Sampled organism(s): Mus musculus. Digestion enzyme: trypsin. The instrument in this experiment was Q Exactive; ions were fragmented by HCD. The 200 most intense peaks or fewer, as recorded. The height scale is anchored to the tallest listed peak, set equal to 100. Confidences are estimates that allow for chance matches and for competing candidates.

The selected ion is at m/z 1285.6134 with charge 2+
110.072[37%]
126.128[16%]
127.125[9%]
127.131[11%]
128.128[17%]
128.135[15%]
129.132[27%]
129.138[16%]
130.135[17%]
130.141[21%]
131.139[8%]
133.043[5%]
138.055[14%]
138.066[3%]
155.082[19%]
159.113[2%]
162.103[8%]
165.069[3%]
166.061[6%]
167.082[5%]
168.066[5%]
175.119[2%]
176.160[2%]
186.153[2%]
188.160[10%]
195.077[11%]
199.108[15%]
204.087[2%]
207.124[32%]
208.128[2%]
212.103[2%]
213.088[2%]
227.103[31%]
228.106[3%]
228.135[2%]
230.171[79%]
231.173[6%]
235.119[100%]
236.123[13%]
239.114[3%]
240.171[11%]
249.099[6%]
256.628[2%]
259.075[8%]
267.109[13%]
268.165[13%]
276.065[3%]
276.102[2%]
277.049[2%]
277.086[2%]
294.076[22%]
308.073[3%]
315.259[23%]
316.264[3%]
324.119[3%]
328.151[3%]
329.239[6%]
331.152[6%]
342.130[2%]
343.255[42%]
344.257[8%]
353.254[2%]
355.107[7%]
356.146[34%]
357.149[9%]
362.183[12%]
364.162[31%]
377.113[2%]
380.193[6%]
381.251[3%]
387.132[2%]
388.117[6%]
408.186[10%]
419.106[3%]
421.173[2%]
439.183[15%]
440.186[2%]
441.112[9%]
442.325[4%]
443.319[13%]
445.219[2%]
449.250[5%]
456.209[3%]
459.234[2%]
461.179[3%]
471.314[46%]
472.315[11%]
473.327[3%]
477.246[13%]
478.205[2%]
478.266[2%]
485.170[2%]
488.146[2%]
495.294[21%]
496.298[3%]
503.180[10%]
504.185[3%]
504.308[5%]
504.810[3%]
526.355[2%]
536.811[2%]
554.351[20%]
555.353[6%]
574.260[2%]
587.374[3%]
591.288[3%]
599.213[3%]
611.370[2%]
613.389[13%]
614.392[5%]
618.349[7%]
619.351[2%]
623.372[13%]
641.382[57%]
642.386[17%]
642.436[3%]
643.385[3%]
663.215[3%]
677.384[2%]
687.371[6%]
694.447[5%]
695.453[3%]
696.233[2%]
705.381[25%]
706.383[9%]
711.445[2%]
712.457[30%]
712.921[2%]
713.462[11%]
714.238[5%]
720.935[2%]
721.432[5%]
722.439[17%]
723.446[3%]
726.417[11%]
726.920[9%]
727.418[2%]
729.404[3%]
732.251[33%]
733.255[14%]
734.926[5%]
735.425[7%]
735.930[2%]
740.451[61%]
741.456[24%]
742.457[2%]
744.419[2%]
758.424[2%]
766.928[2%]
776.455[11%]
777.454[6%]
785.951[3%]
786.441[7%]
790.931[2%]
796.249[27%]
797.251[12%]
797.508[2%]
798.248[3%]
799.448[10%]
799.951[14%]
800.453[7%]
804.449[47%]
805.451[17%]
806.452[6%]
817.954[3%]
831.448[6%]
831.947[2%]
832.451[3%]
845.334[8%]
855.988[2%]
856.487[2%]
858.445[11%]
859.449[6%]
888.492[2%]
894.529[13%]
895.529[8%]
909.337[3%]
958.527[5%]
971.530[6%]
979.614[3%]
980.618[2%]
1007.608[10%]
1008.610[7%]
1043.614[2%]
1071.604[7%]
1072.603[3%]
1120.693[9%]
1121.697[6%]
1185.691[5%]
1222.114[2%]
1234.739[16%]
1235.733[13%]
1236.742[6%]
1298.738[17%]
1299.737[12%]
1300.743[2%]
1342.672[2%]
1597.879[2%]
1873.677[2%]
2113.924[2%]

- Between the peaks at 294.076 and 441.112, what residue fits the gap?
  A difference of 147.036 is observed; it matches methionine (M) with oxidation, residue mass 147.035.

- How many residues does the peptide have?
  Length: 20 residues.

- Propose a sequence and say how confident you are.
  {"(+229.16)-LQM(+15.99)SVPGILNPHEIPEEM(+15.99)C(+57.02)D": "very strong, 99%"}

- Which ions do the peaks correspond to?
  - 110.072: H immonium
- 126.128: reporter
- 127.125: reporter
- 127.131: reporter
- 128.128: reporter
- 128.135: reporter
- 129.132: reporter
- 129.138: reporter
- 130.135: reporter
- 130.141: reporter
- 131.139: reporter
- 133.043: C(cam) immonium
- 230.171: cleaved tag
- 231.173: cleaved tag isotope
- 268.165: PGI internal
- 276.065: y2-H2O
- 294.076: y2
- 315.259: a1
- 316.264: a1 isotope
- 343.255: b1
- 344.257: b1 isotope
- 356.146: PEE internal
- 357.149: PEE internal isotope
- 362.183: HEI-H2O internal
- 364.162: PHE internal
- 377.113: y3-CH4SO
- 380.193: HEI internal
- 381.251: PGIL internal
- 441.112: y3
- 443.319: a2
- 471.314: b2
- 472.315: b2 isotope
- 477.246: PHEI internal
- 478.205: NPHE internal
- 495.294: PGILN internal
- 496.298: PGILN internal isotope
- 503.180: PEEM(+15.99) internal
- 504.185: PEEM(+15.99) internal isotope
- 554.351: b3-CH4SO
- 555.353: b3-CH4SO isotope
- 618.349: b3
- 619.351: b3 isotope
- 641.382: b4-CH4SO
- 642.386: b4-CH4SO isotope
- 643.385: b4-CH4SO 2nd isotope
- 663.215: PEEM(+15.99)C(+57.02) internal
- 677.384: a4
- 687.371: b4-H2O
- 705.381: b4
- 706.383: b4 isotope
- 732.251: y6-CH4SO
- 733.255: y6-CH4SO isotope
- 740.451: b5-CH4SO
- 741.456: b5-CH4SO isotope
- 742.457: b5-CH4SO 2nd isotope
- 766.928: b12++
- 776.455: a5
- 777.454: a5 isotope
- 786.441: b5-H2O
- 796.249: y6
- 797.251: y6 isotope
- 798.248: y6 2nd isotope
- 804.449: b5
- 805.451: b5 isotope
- 806.452: b5 2nd isotope
- 831.448: b13++
- 831.947: b13++ isotope
- 832.451: b13++ 2nd isotope
- 845.334: y7-CH4SO
- 894.529: b7-CH4SO
- 895.529: b7-CH4SO isotope
- 909.337: y7
- 958.527: b7
- 1007.608: b8-CH4SO
- 1008.610: b8-CH4SO isotope
- 1043.614: a8
- 1071.604: b8
- 1072.603: b8 isotope
- 1120.693: b9-CH4SO
- 1121.697: b9-CH4SO isotope
- 1234.739: b10-CH4SO
- 1235.733: b10-CH4SO isotope
- 1236.742: b10-CH4SO 2nd isotope
- 1298.738: b10
- 1299.737: b10 isotope
- 1300.743: b10 2nd isotope

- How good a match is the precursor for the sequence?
  The calculated m/z is 1285.6105, so the error is +2.2 ppm.

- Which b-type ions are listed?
  b1, b2, b3, b4, b5, b7, b8, b10, b12 and b13.